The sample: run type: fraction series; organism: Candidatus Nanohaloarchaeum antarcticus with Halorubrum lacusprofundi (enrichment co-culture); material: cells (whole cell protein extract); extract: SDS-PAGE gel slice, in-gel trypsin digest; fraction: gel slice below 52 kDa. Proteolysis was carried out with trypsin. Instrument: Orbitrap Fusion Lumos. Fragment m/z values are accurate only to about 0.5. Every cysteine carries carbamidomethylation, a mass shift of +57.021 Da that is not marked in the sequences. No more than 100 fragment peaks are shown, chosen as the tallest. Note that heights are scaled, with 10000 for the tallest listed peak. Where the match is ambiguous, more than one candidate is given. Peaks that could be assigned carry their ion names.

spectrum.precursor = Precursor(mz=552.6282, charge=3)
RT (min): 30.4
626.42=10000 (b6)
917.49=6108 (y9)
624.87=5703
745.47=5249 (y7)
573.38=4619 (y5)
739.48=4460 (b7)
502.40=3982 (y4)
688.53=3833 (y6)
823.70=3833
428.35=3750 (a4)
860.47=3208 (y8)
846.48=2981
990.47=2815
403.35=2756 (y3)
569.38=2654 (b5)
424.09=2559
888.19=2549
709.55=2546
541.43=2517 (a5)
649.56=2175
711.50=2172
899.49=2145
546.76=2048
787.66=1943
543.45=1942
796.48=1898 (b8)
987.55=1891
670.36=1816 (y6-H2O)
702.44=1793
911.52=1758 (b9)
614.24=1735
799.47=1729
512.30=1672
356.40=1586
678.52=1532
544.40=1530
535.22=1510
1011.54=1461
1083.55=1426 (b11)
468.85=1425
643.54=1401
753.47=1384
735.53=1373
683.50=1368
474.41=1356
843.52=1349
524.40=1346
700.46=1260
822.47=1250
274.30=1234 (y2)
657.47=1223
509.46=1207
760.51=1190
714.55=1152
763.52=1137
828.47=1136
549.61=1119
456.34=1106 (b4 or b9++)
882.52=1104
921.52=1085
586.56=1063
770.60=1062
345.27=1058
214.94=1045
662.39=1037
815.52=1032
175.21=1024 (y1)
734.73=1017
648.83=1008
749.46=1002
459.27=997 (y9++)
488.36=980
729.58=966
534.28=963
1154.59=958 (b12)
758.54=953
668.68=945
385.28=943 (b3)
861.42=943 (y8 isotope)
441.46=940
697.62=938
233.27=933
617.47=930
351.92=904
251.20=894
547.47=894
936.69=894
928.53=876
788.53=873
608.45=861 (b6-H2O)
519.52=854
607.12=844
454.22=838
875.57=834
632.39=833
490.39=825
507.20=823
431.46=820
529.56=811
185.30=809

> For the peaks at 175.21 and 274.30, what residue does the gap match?
The peaks are 99.09 apart, matching valine (V) with residue mass 99.07.

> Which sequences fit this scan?
1. LRDALGLGDGDAVEVR (99%)

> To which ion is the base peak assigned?
The signal at m/z 626.42 is annotated b6: the first 6 residues (LRDALG), charge 1+.

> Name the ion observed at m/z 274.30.
mz=274.30; ion=y2; description=the last 2 residues (VR), charge 1+